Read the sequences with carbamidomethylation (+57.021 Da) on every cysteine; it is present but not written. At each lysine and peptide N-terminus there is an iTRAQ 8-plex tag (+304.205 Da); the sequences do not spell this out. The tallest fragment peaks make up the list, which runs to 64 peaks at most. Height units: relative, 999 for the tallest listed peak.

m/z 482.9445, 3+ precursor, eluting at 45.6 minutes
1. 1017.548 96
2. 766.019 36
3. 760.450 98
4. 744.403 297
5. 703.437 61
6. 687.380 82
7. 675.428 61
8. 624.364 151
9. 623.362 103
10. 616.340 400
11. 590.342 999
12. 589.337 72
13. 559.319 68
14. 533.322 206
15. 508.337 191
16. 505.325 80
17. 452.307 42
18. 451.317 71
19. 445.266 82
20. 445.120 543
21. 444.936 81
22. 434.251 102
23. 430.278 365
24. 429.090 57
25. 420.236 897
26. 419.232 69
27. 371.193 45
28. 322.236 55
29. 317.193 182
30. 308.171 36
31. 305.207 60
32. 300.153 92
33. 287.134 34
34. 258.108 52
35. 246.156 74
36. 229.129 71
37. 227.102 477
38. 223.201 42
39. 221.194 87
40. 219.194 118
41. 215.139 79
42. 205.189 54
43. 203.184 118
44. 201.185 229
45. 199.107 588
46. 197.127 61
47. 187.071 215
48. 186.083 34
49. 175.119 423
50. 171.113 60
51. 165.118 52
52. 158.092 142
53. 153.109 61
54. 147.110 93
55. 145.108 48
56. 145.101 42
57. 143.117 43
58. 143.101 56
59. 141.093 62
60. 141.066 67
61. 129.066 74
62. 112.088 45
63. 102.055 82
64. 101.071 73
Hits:
  DLGLGAGELAAR (99%)
Modifications: only the fixed ones
Molecular formula: C55[13C]7H107N18[15N]O20
Monoisotopic mass: 1445.8145 Da
Explained intensity: 57%
Bonds covered: 11 of 11
Precursor neutral mass: 1445.812 Da
Annotation:
1. 1017.548 96 b8
2. 766.019 36 ?
3. 760.450 98 b5
4. 744.403 297 y8
5. 703.437 61 b4
6. 687.380 82 y7
7. 675.428 61 a4
8. 624.364 151 ?
9. 623.362 103 ?
10. 616.340 400 y6
11. 590.342 999 b3
12. 589.337 72 ?
13. 559.319 68 y5
14. 533.322 206 b2
15. 508.337 191 ?
16. 505.325 80 a2
17. 452.307 42 ?
18. 451.317 71 ?
19. 445.266 82 ?
20. 445.120 543 ?
21. 444.936 81 ?
22. 434.251 102 ?
23. 430.278 365 y4
24. 429.090 57 ?
25. 420.236 897 b1
26. 419.232 69 ?
27. 371.193 45 int(AGEL)
28. 322.236 55 ?
29. 317.193 182 y3
30. 308.171 36 ?
31. 305.207 60 whole tag
32. 300.153 92 int(GEL)
33. 287.134 34 ?
34. 258.108 52 int(AGE)
35. 246.156 74 y2
36. 229.129 71 y2-NH3
37. 227.102 477 ?
38. 223.201 42 ?
39. 221.194 87 ?
40. 219.194 118 ?
41. 215.139 79 ?
42. 205.189 54 ?
43. 203.184 118 ?
44. 201.185 229 ?
45. 199.107 588 ?
46. 197.127 61 ?
47. 187.071 215 int(GE)
48. 186.083 34 int(GAG)
49. 175.119 423 y1
50. 171.113 60 int(LG)
51. 165.118 52 ?
52. 158.092 142 y1-NH3
53. 153.109 61 ?
54. 147.110 93 ?
55. 145.108 48 ?
56. 145.101 42 ?
57. 143.117 43 int(LG-CO)
58. 143.101 56 ?
59. 141.093 62 ?
60. 141.066 67 ?
61. 129.066 74 int(GA)
62. 112.088 45 imm. R-NH3
63. 102.055 82 imm. E
64. 101.071 73 int(GA-CO)

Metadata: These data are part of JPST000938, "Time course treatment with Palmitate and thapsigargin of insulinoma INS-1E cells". Biological source: Rattus rattus. Experimental condition: material: INS-1E insulinoma cells; strain: INS-1E. Protein cleavage by trypsin. Instrument and fragmentation method: LTQ Orbitrap Velos, HCD.